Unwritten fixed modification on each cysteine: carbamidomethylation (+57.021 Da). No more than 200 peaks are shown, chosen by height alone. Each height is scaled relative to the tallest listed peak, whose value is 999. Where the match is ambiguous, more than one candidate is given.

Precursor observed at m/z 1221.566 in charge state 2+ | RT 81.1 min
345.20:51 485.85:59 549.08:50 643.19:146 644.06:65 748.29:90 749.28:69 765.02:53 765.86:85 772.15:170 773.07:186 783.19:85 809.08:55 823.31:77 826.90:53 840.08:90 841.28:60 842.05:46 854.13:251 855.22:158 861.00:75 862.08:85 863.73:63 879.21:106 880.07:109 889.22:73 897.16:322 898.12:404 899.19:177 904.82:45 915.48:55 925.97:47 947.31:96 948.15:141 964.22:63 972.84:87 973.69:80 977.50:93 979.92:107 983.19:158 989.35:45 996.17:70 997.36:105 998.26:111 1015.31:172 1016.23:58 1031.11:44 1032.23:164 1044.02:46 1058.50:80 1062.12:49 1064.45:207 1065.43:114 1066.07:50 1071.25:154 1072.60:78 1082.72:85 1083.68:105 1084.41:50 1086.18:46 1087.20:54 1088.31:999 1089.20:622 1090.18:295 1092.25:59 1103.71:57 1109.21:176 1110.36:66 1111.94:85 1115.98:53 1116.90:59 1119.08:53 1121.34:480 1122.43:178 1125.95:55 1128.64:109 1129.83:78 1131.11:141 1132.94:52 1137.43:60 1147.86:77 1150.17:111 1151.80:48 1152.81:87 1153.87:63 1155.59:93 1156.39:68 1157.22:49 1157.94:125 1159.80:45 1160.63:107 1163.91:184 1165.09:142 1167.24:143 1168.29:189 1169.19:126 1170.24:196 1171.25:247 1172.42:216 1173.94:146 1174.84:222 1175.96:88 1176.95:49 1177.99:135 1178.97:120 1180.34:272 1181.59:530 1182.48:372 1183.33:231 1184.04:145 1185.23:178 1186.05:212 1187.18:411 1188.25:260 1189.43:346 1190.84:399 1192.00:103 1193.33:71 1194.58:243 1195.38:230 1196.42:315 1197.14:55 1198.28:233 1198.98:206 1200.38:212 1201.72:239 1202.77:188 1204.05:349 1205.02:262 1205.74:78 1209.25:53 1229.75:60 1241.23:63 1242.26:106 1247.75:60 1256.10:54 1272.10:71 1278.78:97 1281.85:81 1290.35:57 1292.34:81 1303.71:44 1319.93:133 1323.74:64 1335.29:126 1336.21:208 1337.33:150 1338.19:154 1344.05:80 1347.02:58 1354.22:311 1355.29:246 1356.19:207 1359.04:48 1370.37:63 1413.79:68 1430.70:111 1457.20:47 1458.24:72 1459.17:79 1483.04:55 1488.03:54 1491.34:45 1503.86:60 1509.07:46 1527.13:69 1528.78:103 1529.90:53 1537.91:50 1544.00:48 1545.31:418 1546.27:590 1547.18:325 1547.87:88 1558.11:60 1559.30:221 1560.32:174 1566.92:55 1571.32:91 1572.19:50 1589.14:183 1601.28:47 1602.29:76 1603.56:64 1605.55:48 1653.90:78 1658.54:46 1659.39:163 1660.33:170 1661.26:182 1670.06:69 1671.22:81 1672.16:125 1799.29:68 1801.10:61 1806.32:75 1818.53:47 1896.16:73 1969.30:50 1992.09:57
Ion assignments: 549.08 b5, 643.19 y6, 644.06 y6+i, 765.02 b7-H2O, 772.15 y7, 783.19 b7, 854.13 y8-NH3, 855.22 y8-NH3+i, 879.21 b8-H2O, 880.07 b8-NH3, 897.16 b8, 947.31 y17^2, 1064.45 y19^2, 1071.25 y10-NH3, 1088.31 y10, 1089.20 y10+i, 1186.05 y21^2, 1187.18 y11, 1188.25 y11+i, 1336.21 b12-H2O, 1354.22 b12, 1355.29 b12+i, 1545.31 y14, 1571.32 b14, 1572.19 b14+i, 1659.39 y15, 1660.33 y15+i
Assignment: ANEYASM(ox)NPNFVGCVENALGIR
Confidence: 99%
Chemical formula: C103H160N30O35S2 | Backbone bonds with an ion: 10 of 21 | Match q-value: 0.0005 | Neutral mass: 2441.117 Da

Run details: The protein sample was treated with trypsin for digestion. Fragmented using CID. Expect fragment mass errors of up to 0.5 m/z.